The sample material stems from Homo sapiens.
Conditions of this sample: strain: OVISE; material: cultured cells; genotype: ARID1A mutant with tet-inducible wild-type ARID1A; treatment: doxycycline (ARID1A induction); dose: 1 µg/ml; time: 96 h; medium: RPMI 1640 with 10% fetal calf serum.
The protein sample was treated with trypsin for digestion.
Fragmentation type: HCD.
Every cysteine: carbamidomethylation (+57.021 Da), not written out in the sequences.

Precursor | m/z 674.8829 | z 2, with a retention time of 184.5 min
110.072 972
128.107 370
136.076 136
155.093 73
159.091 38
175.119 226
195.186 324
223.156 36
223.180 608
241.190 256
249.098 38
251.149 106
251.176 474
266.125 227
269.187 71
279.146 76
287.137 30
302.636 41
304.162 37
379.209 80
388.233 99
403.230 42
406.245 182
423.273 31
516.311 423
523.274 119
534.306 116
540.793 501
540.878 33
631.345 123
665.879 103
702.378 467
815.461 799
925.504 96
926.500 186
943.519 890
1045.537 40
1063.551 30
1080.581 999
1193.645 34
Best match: [+42.0106]-LLHQLADLVER
Reliability: almost certain
Lower-ranked matches: none
Modifications: acetylation on the N-terminus | Elemental formula: C60H101N17O18 | Cleavages seen: 9 of 10 | Source protein: Retinaldehyde dehydrogenase 3 (ALDH1A3, P47895) | Species: Homo sapiens
Identified fragments:
mz,ion
110.072,imm H
128.107,a1
175.119,y1
223.156,internal-LH-CO
241.190,a2
251.149,internal-LH
251.176,b2-H2O
266.125,internal-HQ
269.187,b2
287.137,y2-NH3
304.162,y2
379.209,internal-LHQ
388.233,b3-H2O
403.230,y3
406.245,b3
516.311,y4
534.306,b4
540.793,y9^2
631.345,y5
665.879,precursor-H2O^2
702.378,y6
815.461,y7
925.504,y8-H2O
926.500,y8-NH3
943.519,y8
1063.551,y9-NH3
1080.581,y9